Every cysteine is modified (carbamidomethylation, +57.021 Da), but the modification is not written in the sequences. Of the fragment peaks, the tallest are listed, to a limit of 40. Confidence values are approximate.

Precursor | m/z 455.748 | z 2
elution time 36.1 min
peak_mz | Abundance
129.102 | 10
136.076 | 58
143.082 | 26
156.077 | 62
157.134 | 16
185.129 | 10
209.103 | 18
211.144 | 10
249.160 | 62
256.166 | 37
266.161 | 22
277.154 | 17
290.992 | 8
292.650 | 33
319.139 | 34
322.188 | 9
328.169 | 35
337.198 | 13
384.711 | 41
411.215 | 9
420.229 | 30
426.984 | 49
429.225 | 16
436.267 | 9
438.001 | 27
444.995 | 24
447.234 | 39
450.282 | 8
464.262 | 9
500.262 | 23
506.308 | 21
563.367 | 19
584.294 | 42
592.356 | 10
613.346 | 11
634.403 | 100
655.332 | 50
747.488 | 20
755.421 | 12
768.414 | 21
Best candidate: AALAHKYH, 0.99
PTMs: none; Theoretical neutral mass: 909.4821 Da; Intensity explained: 64%; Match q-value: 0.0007; Residues whose order the peaks leave open: none
Peak annotations:
156.077  y1 +H
319.139  y2 +Y
447.234  y3 +K
584.294  y4 +H
292.650  y4++
655.332  y5 +A
328.169  y5++
768.414  y6 +L
384.711  y6++
420.229  y7++ +A
143.082  b2 +AA
256.166  b3 +L
464.262  b5 +AH
592.356  b6 +K
755.421  b7 +Y
429.225  y3-H2O
436.267  a5
157.134  AL-CO internal
185.129  AL internal
209.103  AH internal
266.161  HK internal
322.188  LAH internal
337.198  AHK internal
450.282  LAHK internal
500.262  AHKY internal
136.076  immonium Y

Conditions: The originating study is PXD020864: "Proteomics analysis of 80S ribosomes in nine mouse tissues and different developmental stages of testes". The biological material was derived from Mus musculus. The study profiles the protein composition of 80S monosomes purified from nine adult mouse tissues to look for tissue-specific ribosome heterogeneity. It also profiles testes at 1, 2, 3 and 4 weeks after birth to follow ribosome composition during testis development. Proteins were subjected to digestion with trypsin. How were the spectra acquired? On Orbitrap Fusion Lumos, using HCD.